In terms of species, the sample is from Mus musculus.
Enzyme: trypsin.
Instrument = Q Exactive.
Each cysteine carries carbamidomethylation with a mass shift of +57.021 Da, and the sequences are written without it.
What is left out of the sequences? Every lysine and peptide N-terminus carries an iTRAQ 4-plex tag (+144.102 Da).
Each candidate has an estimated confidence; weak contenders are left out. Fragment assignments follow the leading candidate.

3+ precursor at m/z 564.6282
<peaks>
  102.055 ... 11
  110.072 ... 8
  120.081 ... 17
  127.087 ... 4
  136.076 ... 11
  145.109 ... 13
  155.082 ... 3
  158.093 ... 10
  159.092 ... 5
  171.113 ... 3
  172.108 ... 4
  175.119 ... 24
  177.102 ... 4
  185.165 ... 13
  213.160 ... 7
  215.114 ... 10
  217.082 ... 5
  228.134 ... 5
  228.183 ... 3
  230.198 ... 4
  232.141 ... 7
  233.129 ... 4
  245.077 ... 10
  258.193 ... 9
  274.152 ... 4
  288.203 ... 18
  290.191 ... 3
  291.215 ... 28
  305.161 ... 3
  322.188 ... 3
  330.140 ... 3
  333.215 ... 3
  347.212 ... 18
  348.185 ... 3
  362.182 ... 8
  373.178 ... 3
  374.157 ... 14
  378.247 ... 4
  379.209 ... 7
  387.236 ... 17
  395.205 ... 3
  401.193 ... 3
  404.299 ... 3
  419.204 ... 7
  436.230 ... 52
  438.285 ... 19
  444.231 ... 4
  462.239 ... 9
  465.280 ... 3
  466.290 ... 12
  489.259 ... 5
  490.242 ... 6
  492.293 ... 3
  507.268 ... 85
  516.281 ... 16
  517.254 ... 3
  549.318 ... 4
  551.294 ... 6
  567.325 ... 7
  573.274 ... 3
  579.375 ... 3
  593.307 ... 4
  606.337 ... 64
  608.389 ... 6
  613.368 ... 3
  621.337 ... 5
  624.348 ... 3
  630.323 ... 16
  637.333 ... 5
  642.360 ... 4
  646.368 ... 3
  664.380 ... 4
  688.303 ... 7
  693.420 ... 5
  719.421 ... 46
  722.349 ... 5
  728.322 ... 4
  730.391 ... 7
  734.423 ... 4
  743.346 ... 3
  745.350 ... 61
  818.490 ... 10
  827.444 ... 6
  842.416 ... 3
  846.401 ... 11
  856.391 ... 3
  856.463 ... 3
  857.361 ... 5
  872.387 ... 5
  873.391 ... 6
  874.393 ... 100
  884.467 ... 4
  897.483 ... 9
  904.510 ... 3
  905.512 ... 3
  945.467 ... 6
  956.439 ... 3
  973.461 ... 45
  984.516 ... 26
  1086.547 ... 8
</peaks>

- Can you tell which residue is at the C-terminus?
  The residue is arginine (R).

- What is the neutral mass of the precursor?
  Result 1690.863 Da; calc: (m/z − 1.00728) × 3.

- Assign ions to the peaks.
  {"y1": 175.119, "y2": 232.141, "y3": 379.209, "y4": 436.230, "y5": 507.268, "y6": 606.337, "y7": 719.421, "y8": 818.490, "b1": 258.193, "b2": 387.236, "b3": 516.281, "b4": 630.323, "b5": 745.350, "b6": 874.393, "b7": 973.461, "b8": 1086.547, "y1-NH3": 158.093, "y2-NH3": 215.114, "y3-NH3": 362.182, "y4-NH3": 419.204, "y5-NH3": 490.242, "b5-NH3": 728.322, "b6-NH3": 857.361, "b7-NH3": 956.439, "a1": 230.198, "a6": 846.401, "a7": 945.467, "int VA": 171.113, "int VL-CO": 185.165, "int VL": 213.160, "int DE-CO": 217.082, "int VAG": 228.134, "int DE": 245.077, "immonium E": 102.055, "immonium F": 120.081, "cleaved tag": 145.109}

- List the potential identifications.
  IEENDEVLVAGFGR, confident, 99%